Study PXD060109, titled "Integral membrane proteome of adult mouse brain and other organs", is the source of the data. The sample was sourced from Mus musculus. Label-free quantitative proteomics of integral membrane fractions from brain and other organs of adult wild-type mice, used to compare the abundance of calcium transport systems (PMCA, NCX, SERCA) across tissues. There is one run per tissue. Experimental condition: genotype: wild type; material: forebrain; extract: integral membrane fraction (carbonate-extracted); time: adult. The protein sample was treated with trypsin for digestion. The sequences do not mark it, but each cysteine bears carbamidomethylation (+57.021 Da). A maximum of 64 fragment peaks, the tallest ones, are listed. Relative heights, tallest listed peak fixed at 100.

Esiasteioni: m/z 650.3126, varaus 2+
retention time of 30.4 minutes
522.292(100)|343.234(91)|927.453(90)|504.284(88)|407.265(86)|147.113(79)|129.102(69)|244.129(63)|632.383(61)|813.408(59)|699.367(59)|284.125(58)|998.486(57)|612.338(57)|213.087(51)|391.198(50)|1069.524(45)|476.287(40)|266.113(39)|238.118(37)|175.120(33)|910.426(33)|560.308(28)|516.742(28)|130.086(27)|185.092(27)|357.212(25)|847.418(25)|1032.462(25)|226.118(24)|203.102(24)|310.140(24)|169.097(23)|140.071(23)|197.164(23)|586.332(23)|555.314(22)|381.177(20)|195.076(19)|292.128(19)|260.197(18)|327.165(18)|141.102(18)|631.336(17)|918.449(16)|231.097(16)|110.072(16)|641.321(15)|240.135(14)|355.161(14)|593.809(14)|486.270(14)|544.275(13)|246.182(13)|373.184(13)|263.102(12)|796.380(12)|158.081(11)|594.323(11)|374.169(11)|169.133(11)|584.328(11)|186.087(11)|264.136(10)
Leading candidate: ETAANNSGPDPVK
Estimated confidence: very high
Modifications: none
Elemental formula: C53H86N16O22
Calculated monoisotopic mass: 1298.6103 Da
Precursor error: +0.3 ppm
Intensity explained: 47%
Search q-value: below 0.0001
Protein match: MAP7 domain-containing protein 1 (Map7d1, A2AJI0)
Protein positions: 740-752
Species: Mus musculus
Precursor neutral mass: 1298.611 Da
What each peak is:
- y1, 147.11
- y2, 246.18
- y3, 343.23
- y5, 555.31
- y6, 612.34
- y7, 699.37
- y8, 813.41
- y9, 927.45
- y10, 998.49
- y11, 1069.52
- b2, 231.10
- y1-H2O, 129.10
- y1-NH3, 130.09
- y6-H2O, 594.32
- y8-NH3, 796.38
- y9-NH3, 910.43
- b2-H2O, 213.09
- b3-H2O, 284.13
- b4-H2O, 355.16
- a2, 203.10
- int(TAA-H2O), 226.12
- int(TAA), 244.13
- int(PDP), 310.14